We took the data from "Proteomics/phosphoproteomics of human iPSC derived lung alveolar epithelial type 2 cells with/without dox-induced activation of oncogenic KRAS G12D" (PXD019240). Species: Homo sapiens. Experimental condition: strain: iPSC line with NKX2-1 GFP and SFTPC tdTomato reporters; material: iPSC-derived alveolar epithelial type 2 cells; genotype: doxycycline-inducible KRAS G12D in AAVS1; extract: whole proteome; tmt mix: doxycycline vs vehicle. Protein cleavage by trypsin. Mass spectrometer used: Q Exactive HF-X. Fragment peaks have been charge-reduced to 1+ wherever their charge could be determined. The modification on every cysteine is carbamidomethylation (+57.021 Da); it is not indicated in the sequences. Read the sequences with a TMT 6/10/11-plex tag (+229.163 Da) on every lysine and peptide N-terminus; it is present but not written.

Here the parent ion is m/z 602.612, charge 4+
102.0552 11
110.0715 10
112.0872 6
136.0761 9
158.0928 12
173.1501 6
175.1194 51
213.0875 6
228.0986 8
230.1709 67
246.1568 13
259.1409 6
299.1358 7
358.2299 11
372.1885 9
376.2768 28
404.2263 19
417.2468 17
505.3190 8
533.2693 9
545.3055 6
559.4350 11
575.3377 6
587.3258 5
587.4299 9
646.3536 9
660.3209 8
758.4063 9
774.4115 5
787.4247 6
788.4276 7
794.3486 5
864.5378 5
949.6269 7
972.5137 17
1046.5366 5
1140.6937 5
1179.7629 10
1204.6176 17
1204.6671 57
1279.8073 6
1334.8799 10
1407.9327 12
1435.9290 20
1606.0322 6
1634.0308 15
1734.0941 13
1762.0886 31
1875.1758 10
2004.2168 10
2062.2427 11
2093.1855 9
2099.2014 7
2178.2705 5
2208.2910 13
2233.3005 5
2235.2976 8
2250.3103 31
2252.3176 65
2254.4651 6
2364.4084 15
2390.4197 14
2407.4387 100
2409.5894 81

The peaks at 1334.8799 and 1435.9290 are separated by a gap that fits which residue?
Peak-to-peak difference 101.0491; matches threonine (T), residue mass 101.0477.

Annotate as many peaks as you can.
- parent, 2407.4387
- tag ion, 230.1709
- y1, 175.1194
- b10, 1762.0886
- b7, 1435.9290
- y4, 404.2263
- y9, 972.5137
- b9, 1634.0308
- a10, 1734.0941
- a7, 1407.9327
- y1-17, 158.0928
- a1, 559.4350
- immonium E, 102.0552
- b12, 2004.2168
- b6, 1334.8799
- b11, 1875.1758
- b1, 587.4299
- immonium Y, 136.0761
- y5, 533.2693
- y6, 646.3536
- a9, 1606.0322
- immonium R-17, 112.0872
- y2-17, 259.1409
- b4, 864.5378
- y7, 774.4115

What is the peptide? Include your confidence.
1. KYGGLKTPTQLEGATR (confidence 0.99)

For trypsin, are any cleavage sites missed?
The peptide has 2, after K1 and K6.